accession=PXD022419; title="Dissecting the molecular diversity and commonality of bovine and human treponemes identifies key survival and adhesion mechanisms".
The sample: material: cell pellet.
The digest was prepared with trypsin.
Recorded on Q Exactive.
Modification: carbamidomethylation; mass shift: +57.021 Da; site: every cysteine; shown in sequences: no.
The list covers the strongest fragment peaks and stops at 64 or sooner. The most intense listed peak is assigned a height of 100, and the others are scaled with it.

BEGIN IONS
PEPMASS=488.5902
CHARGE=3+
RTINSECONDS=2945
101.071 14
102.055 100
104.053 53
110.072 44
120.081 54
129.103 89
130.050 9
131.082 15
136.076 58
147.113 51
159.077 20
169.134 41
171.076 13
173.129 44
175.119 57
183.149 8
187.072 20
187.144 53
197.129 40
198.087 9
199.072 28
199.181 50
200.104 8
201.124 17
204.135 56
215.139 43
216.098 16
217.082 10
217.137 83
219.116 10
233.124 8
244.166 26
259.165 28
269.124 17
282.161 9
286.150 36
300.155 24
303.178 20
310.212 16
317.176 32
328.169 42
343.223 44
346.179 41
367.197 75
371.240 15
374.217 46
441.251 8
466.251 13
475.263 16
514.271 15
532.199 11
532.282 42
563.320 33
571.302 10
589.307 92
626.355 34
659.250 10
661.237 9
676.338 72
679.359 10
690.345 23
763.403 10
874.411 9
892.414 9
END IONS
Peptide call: MLTLLSESGGTAQR
Confidence: near certain, 99%
Close rivals: none found
Formula: C60H106N18O22S
Monoisotopic mass: 1462.7450 Da
Share of listed intensity explained: 39%
Protein: Oligopeptidase F (pepF, A0A0B7GXV6)
Position in protein: 167-180
Observed mass: 1462.749 Da
Peak identities:
175.119: y1 +R
303.178: y2 +Q
374.217: y3 +A
475.263: y4 +T
532.282: y5 +G
589.307: y6 +G
676.338: y7 +S
892.414: y9 +SE
346.179: b3 +MLT
286.150: y2-NH3
514.271: y5-H2O
874.411: y9-H2O
328.169: b3-H2O
441.251: b4-H2O
217.137: a2
198.087: internal GGT-H2O
216.098: internal GGT
101.071: imm(Q)
102.055: imm(E)
104.053: imm(M)